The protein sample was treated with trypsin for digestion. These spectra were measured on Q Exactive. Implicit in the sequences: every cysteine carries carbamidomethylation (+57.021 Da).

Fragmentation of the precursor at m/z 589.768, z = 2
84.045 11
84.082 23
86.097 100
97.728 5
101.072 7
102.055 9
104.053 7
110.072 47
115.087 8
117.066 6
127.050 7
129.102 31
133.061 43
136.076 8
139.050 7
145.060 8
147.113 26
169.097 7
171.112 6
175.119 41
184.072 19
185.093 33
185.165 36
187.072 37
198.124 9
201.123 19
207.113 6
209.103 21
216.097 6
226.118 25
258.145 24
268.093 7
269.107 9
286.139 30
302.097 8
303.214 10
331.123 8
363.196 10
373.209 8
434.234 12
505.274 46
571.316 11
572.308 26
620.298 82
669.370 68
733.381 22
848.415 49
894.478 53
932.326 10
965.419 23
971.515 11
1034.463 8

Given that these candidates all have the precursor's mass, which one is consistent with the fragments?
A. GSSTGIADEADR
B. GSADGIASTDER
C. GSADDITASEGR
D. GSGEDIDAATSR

D (GSGEDIDAATSR). Looking at matched b and y ions, we get 3 for A, 6 for B, 8 for C and 10 for D.

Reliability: firm
Labelled peaks:
mz,ion
175.119,y1
363.196,y3
434.234,y4
505.274,y5
620.298,y6
733.381,y7
848.415,y8
1034.463,y10
145.060,b2
331.123,b4
127.050,b2-H2O
184.072,b3-H2O
117.066,a2
302.097,int(GED)
84.045,imm(E-H2O)
86.097,imm(L/I)
102.055,imm(E)